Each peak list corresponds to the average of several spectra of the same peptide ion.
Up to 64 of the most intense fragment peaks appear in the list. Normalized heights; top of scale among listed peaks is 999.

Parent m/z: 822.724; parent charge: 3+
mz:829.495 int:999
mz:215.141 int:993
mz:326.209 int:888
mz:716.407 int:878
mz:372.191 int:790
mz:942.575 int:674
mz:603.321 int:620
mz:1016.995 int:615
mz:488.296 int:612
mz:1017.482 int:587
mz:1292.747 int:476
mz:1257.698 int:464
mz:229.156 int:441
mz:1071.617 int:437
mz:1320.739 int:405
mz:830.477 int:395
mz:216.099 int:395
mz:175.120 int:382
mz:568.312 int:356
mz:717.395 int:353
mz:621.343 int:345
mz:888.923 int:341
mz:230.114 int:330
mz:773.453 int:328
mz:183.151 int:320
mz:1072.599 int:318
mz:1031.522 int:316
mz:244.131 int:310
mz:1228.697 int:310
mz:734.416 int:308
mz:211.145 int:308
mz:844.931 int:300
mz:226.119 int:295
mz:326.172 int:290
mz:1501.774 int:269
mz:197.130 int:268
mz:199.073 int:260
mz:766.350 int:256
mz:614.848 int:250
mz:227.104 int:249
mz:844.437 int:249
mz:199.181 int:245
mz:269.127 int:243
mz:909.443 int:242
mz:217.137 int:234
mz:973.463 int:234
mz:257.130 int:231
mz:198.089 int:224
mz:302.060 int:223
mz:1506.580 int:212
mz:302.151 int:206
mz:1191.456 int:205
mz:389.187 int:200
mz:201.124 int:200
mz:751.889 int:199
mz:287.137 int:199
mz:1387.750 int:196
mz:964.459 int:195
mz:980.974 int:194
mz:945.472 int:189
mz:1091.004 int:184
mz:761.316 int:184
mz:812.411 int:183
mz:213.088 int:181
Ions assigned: 829.495 y7, 716.407 y6, 942.575 y8, 603.321 y5, 1016.995 y16(2+), 488.296 y4, 1017.482 y16(2+) isotope, 1257.698 y10, 1071.617 y9, 216.099 b2, 175.120 y1, 844.931 y13(2+) isotope, 1501.774 y12, 199.073 b2-NH3, 844.437 y13(2+), 269.127 b3-H2O, 973.463 y15(2+), 198.089 b2-H2O, 1506.580 b12-H2O, 1191.456 b10-H2O, 287.137 b3, 964.459 y15-H2O(2+), 761.316 b7-H2O
Proposed peptide: QSAFSEEWDEWEILLDANKR
Confidence in the match: 99%
Modifications: none | Elemental formula: C110H160N28O37 | Calculated monoisotopic mass: 2465.1499 Da | Explained intensity: 41% | Bond coverage: 14 of 19 | Residues whose order the peaks leave open: Q1-S2, D9-E10, A17-K19

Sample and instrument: The specimen is from Escherichia coli. Fragmentation = HCD.